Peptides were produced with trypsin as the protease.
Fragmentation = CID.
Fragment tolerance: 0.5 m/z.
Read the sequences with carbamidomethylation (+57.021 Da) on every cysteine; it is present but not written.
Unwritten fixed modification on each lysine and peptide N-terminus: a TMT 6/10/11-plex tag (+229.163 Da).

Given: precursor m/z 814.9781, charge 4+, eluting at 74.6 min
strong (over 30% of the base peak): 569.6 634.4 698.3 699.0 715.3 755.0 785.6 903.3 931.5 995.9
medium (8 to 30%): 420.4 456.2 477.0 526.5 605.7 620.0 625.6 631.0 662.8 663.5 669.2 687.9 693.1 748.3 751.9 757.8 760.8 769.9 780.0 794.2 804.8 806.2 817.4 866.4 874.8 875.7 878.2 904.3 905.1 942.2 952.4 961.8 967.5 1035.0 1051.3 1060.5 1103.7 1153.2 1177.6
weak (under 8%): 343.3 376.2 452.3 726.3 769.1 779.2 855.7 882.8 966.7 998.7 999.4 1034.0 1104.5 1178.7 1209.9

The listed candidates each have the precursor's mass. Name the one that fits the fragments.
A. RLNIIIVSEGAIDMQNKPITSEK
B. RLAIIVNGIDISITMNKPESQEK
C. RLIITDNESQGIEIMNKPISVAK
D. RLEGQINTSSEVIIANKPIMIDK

A, which is RLNIIIVSEGAIDMQNKPITSEK. Matched b and y ions stand at 35 for A, 5 for B, 8 for C and 2 for D.

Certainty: confident, 99%
Identified fragments: b17 3+ at 785.6; b12 2+ at 755.0; y14 2+ at 995.9; y6 at 903.3; b9 2+ at 634.4; y12 2+ at 931.5; b11 2+ at 698.3; b7 2+ at 526.5; y16 2+ at 1103.7; y9 2+ at 751.9; y8 2+ at 687.9; y13 2+ at 967.5; b14 2+ at 878.2; b5 2+ at 420.4; b6 2+ at 477.0; y6 isotope at 904.3; y7 2+ at 631.0; b17 2+ at 1177.6; y15 2+ at 1060.5; b15 2+ at 942.2; y10 2+ at 817.4; y17 2+ at 1153.2; b4 at 726.3; b19 3+ at 855.7; y18 2+ at 1209.9; y1 at 376.2; y17 3+ at 769.1; y6 2+ at 452.3; b16 2+ at 999.4